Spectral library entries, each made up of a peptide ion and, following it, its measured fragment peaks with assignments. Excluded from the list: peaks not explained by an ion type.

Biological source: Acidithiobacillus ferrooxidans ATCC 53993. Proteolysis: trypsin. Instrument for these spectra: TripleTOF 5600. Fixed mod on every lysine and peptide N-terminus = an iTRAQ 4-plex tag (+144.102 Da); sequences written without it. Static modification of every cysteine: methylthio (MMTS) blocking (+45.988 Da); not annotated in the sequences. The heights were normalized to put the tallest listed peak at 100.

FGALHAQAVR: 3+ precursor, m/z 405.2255
110.072 100 imm(H)
175.120 27 y1
257.161 13 y2-NH3
292.178 35 b1
345.221 23 y3
392.241 43 a3
420.230 81 b3
456.263 19 y4-NH3
473.288 17 y4
533.329 40 b4
544.318 48 y5
681.386 15 y6
Chance of being right: 0.90

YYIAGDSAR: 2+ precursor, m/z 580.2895
308.169 27 b1
333.188 89 y3
443.244 16 a2
471.241 43 b2
576.270 81 y6
584.324 24 b3
689.355 100 y7
827.415 19 b6
852.423 96 y8
1159.584 88 precursor
Chance of being right: 0.98